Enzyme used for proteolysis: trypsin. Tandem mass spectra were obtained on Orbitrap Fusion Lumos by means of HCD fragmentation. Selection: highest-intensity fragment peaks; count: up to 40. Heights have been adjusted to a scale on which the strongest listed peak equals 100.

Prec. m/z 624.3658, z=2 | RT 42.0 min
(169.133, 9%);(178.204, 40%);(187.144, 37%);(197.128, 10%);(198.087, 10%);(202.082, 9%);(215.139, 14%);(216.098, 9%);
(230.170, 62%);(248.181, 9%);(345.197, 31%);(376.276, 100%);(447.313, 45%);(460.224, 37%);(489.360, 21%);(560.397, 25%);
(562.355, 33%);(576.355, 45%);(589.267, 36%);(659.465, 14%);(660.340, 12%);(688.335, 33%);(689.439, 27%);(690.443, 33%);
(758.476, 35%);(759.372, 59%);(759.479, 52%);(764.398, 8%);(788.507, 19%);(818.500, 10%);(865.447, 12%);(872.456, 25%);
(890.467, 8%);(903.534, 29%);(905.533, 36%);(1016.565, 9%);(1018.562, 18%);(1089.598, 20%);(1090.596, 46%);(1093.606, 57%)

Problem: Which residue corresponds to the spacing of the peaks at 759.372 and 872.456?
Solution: Measured gap 113.084 versus residue mass 113.084: a match to leucine or isoleucine (L/I).

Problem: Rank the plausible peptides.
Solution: [TMT6plex]-DDEVAIK[TMT6plex] (prob. 99%)

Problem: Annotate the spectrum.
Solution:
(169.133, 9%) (n/a);(178.204, 40%) (n/a);(187.144, 37%) (n/a);(197.128, 10%) (n/a);(198.087, 10%) (n/a);(202.082, 9%) (n/a);(215.139, 14%) (n/a);(216.098, 9%) (n/a);
(230.170, 62%) (intact tag);(248.181, 9%) (n/a);(345.197, 31%) (b1);(376.276, 100%) (y1);(447.313, 45%) (n/a);(460.224, 37%) (b2);(489.360, 21%) (y2);(560.397, 25%) (y3);
(562.355, 33%) (n/a);(576.355, 45%) (n/a);(589.267, 36%) (b3);(659.465, 14%) (y4);(660.340, 12%) (a4);(688.335, 33%) (b4);(689.439, 27%) (n/a);(690.443, 33%) (n/a);
(758.476, 35%) (n/a);(759.372, 59%) (b5);(759.479, 52%) (n/a);(764.398, 8%) (n/a);(788.507, 19%) (y5);(818.500, 10%) (n/a);(865.447, 12%) (n/a);(872.456, 25%) (b6);
(890.467, 8%) (n/a);(903.534, 29%) (y6);(905.533, 36%) (n/a);(1016.565, 9%) (n/a);(1018.562, 18%) (n/a);(1089.598, 20%) (n/a);(1090.596, 46%) (n/a);(1093.606, 57%) (n/a)

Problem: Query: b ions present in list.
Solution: b1, b2, b3, b4, b5 and b6.

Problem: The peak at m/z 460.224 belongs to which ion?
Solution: That peak, m/z 460.224, is b2: the first 2 residues (DD), charge 1+.

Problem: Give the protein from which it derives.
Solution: NFX1-type zinc finger-containing protein 1 (Znfx1, Q8R151), residues 1601 to 1607.

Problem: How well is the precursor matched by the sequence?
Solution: Error -0.3 ppm vs. calculated m/z 624.3660.